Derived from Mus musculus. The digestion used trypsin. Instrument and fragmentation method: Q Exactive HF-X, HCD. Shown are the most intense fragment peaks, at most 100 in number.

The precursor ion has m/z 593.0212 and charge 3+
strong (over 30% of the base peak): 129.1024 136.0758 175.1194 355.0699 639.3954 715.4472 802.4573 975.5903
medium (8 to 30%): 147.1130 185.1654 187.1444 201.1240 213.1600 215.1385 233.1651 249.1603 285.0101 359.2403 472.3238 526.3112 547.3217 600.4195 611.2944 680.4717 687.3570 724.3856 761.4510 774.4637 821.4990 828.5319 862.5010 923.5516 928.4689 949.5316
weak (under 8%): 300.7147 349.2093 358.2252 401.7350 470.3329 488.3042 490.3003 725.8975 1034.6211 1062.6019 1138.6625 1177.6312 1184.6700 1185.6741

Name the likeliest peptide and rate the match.
QRAVALYFIDKLALR
Assignment confidence: confident, 99%

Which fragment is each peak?
ion	m/z
immonium Y	136.0758
y1	175.1194
y5++	300.7147
y6++	358.2252
y3	359.2403
b7++	401.7350
y4	472.3238
y8++	488.3042
b5	526.3112
y5	600.4195
b6	639.3954
y6	715.4472
a7	774.4637
b7	802.4573
y7	828.5319
b8	949.5316
y8	975.5903
a9	1034.6211
b9	1062.6019
y9	1138.6625
b10	1177.6312

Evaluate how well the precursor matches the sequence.
Theory gives m/z 593.0210; the error is then +0.4 ppm.

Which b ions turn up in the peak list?
b5, b6, b7, b8, b9 and b10.